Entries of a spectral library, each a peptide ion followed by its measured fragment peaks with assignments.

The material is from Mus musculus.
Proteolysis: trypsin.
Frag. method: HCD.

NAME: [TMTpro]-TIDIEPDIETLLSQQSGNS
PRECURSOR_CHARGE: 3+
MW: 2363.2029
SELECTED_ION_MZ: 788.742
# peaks
  172.072=30 <int GN>
  178.386=170
  178.392=28
  185.092=30 <int PD-CO>
  201.123=42 <int LS>
  203.066=49 <y2-NH3>
  213.087=262 <int PD>
  215.139=25 <int TL>
  216.098=80 <int SQ>
  220.093=27 <y2>
  227.102=25 <int EP>
  240.098=18
  243.134=37 <int IE>
  257.124=24 <int QQ>
  259.104=48 <y3-H2O>
  260.088=42 <y3-NH3>
  298.176=88
  305.214=21 <whole tag>
  326.171=175 <int PDI>
  327.130=28
  344.156=58 <int SQQ>
  344.181=29 <int IET>
  347.120=24 <y4-NH3>
  364.146=21 <y4>
  374.232=20
  387.162=18 <int QSGN>
  406.262=75 <b1>
  409.208=30
  427.219=32
  431.188=21 <int SQQS>
  438.753=27
  451.320=63
  455.213=112 <int DIEP>
  457.168=23
  458.151=30
  474.194=35 <y5-H2O>
  475.178=19 <y5-NH3>
  492.205=50 <y5>
  519.346=68 <b2>
  538.250=155
  556.261=45 <int PDIET>
  585.226=28
  601.336=29
  602.252=37 <y6-H2O>
  633.369=22
  634.373=501 <b3>
  651.335=49
  669.345=45 <int PDIETL>
  672.259=20
  719.461=22 <a4>
  740.347=27
  747.456=316 <b4>
  782.428=20
  820.378=21 <y8>
  836.396=27
  848.503=56 <a5>
  875.496=44
  876.499=999 <b5>
  1070.567=39 <b7-H2O>
  1088.578=274 <b7>
  1201.662=54 <b8>
  1330.701=23 <b9>
  1413.742=51 <b10-H2O>
  1431.752=20 <b10>
$$$$
Confidence in the match: confident

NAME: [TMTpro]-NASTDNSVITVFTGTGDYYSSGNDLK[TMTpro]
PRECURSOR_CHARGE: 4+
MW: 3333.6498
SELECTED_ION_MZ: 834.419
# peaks
  120.081=101 <Imm-F>
  136.076=287 <Imm-Y>
  138.055=98
  168.065=55
  175.119=54
  178.384=269
  178.391=213
  197.128=59 <int IT-H2O>
  201.123=65 <int TV>
  204.086=114
  215.139=54 <int IT>
  230.170=78
  241.081=59
  249.123=55 <int FT>
  296.196=138
  305.214=85 <whole tag>
  330.684=48
  331.125=75 <int TDN>
  388.288=67
  419.257=74 <b1>
  451.320=999 <y1>
  454.226=51
  454.727=54
  479.731=55
  484.249=53
  488.736=417
  490.293=102 <b2>
  497.741=453
  522.357=97
  524.766=72
  529.264=52
  538.270=318
  547.276=83
  564.404=296 <y2>
  577.325=127 <b3>
  579.378=104
  604.321=52
  636.833=76
  645.337=46
  645.835=76
  654.842=74
  678.373=94 <b4>
  679.431=180 <y3>
  694.868=61
  793.401=162 <b5>
  793.473=64 <y4>
  850.495=177 <y5>
  907.444=86 <b6>
  937.526=163 <y6>
  975.451=51
  976.465=415 <b7-H2O>
  994.474=205 <b7>
  1024.558=397 <y7>
  1065.549=53 <a8>
  1075.535=96 <b8-H2O>
  1093.543=289 <b8>
  1187.620=130 <y8>
  1206.624=117 <b9>
  1207.632=125 <b9 iso1>
  1289.667=51 <b10-H2O>
  1290.671=75 <b10-H2O iso1>
  1308.685=46
  1351.682=52
  1523.735=47
$$$$
Confidence in the match: confident

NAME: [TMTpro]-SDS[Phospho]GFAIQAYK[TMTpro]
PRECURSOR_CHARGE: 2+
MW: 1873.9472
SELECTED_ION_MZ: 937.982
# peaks
  110.071=109
  136.076=95 <Imm-Y>
  138.055=999
  144.065=108
  155.081=82
  168.065=396
  175.119=79
  178.385=619
  178.392=141
  186.076=307
  204.086=697
  216.098=70
  224.102=115
  230.170=147
  233.180=95
  242.113=95
  305.214=127 <whole tag>
  358.716=68
  366.139=181
  367.721=88
  388.288=155
  392.246=89 <b1>
  402.233=81
  451.320=594 <y1>
  465.209=89
  465.244=121
  507.274=123 <b2>
  520.305=88
  522.359=67
  548.372=757
  576.294=158 <b3-H3PO4>
  578.330=68
  614.382=179 <y2>
  633.389=153
  670.298=69
  685.419=200 <y3>
  709.366=80
  734.435=234
  770.380=99
  780.386=67 <b5-H3PO4>
  795.466=69 <y4-H2O>
  813.479=91 <y4>
  821.469=87
  851.421=140 <b6-H3PO4>
  878.365=86 <b5>
  879.983=109
  888.545=134
  888.992=866 <p-H3PO4 2+>
  897.997=279
  926.560=73 <y5>
  949.400=90 <b6>
  949.524=84
  964.502=118 <b7-H3PO4>
  997.599=126 <y6>
  1062.489=89 <b7>
  1092.564=128 <b8-H3PO4>
  1201.689=113 <y8>
  1326.660=74 <b10-H3PO4>
  1364.689=68
  1604.841=67
  1615.848=91
  1619.846=155
  1621.843=128
  1719.835=85
$$$$
Confidence in the match: confident

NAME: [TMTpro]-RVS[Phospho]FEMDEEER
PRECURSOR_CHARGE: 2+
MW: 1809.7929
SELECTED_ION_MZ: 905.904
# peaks
  138.055=24
  168.065=17
  175.119=50 <y1>
  178.386=82
  204.086=16
  241.082=10
  304.161=59 <y2>
  433.204=13 <y3>
  451.319=16
  461.316=22 <b1>
  544.236=16 <y4-H2O>
  562.246=57 <y4>
  576.296=16 <b7-H3PO4 2+>
  629.404=31 <b3-H3PO4>
  778.864=13
  807.874=10
  808.314=15 <y6>
  826.898=30
  835.905=43
  839.395=15
  842.918=28
  847.909=55
  848.402=141
  856.915=999 <p-H3PO4 2+>
  865.920=197
  1046.507=17
  1084.423=31 <y8>
  1134.557=10
  1151.582=65 <b7-H3PO4>
  1153.443=24 <y9-H3PO4>
  1169.593=31
  1252.514=24 <y10-H3PO4>
  1280.627=15 <b8-H3PO4>
  1381.674=15
  1409.666=30 <b9-H3PO4>
  1538.705=31 <b10-H3PO4>
  1540.678=10
  1556.714=19
  1573.749=17
  1580.679=11
  1585.691=11
$$$$
Confidence in the match: confident

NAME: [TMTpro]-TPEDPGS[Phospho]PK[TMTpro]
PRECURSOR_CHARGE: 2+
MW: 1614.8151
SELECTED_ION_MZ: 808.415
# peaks
  175.119=18
  178.387=191
  230.170=115
  233.180=36
  248.193=28
  305.214=143 <whole tag>
  342.130=35 <int PED>
  362.236=97
  362.272=29
  377.166=22
  378.267=105 <a1>
  388.251=33
  388.288=58
  406.262=705 <b1>
  451.320=121 <y1>
  547.370=20
  548.373=783 <y2>
  556.799=23 <y8-H3PO4 2+>
  565.226=28
  604.362=20 <a3>
  610.333=21
  615.345=18
  616.351=27
  617.394=251 <y3-H3PO4>
  632.357=87 <b3>
  635.405=20
  674.415=37 <y4-H3PO4>
  703.357=19
  729.373=69 <b4-H2O>
  745.430=20
  746.384=18
  747.384=954 <b4>
  750.421=108
  759.427=999 <p-H3PO4 2+>
  768.431=310
  770.464=20
  771.468=630 <y5-H3PO4>
  789.479=149
  799.411=39 <p-H2O 2+>
  815.457=28
  869.445=169 <y5>
  886.496=57 <y6-H3PO4>
  901.456=24 <b6>
  952.462=39
  970.480=320 <b7-H3PO4>
  988.491=33
  1043.533=21
  1067.534=29 <b8-H3PO4>
  1094.579=20
  1112.590=345 <y8-H3PO4>
  1130.602=48
  1210.566=39 <y8>
  1213.642=29
  1288.682=25
  1339.695=22
  1356.708=51
  1357.707=144
  1360.718=72
  1361.722=77
  1362.727=144
  1375.713=18
  1380.739=22
  1455.694=23
  1460.710=28
$$$$
Confidence in the match: confident